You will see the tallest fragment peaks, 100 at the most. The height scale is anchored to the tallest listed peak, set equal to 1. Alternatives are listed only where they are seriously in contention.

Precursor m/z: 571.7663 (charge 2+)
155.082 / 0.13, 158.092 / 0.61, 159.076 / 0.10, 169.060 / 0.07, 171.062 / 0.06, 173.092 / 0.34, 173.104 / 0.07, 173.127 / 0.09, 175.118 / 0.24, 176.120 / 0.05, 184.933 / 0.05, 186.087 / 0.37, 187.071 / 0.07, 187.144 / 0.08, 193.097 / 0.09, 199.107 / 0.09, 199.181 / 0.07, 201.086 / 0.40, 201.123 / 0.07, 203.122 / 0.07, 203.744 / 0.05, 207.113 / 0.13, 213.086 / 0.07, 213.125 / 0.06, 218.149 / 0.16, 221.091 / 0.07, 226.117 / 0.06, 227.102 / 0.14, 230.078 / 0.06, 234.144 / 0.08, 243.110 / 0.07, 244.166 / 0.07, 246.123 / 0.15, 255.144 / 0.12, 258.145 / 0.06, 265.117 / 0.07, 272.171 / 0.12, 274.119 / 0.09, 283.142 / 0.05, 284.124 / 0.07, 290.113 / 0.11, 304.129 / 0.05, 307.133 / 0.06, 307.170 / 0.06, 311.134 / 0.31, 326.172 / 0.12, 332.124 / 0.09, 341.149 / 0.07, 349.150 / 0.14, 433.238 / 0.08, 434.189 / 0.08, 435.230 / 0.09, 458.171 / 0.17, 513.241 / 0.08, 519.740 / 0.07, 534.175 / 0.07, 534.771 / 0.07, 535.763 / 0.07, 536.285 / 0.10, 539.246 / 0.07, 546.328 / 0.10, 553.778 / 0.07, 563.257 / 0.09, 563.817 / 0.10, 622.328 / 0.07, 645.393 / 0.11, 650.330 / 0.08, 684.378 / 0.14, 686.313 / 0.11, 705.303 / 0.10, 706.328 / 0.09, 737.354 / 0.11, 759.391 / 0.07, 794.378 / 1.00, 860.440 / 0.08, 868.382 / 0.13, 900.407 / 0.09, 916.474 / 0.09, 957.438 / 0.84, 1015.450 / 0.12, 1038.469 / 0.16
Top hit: NAYGSNTYPR, probability 0.99
Mods: none
Chemical formula: C49H71N15O17
Calculated monoisotopic mass: 1141.5152 Da
Intensity explained: 39%
Backbone bonds with an ion: 8 of 9
From protein: Calcium-transporting ATPase (LOC104210132, A0A1U7UM27)
Residues: 180-189
Residues whose order the peaks leave open: N1-A2
Peak identities: a2 = 158.092, b2-NH3 = 169.060, y1 = 175.118, y1 isotope = 176.120, b2 = 186.087, y2-NH3 = 255.144, y2 = 272.171, b3-NH3 = 332.124, b3 = 349.150, y3 = 435.230, y4 = 536.285, precursor-NH3^2 = 563.257, y5 = 650.330, y6 = 737.354, y7 = 794.378, y8 = 957.438

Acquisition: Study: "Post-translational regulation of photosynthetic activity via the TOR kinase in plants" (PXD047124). Sample species: Nicotiana benthamiana. The sample: material: leaf; treatment: biotin labelling; time: 2 h; extract: streptavidin enrichment of biotinylated proteins. Digested with trypsin. Fragmentation by HCD; spectra measured on Q Exactive.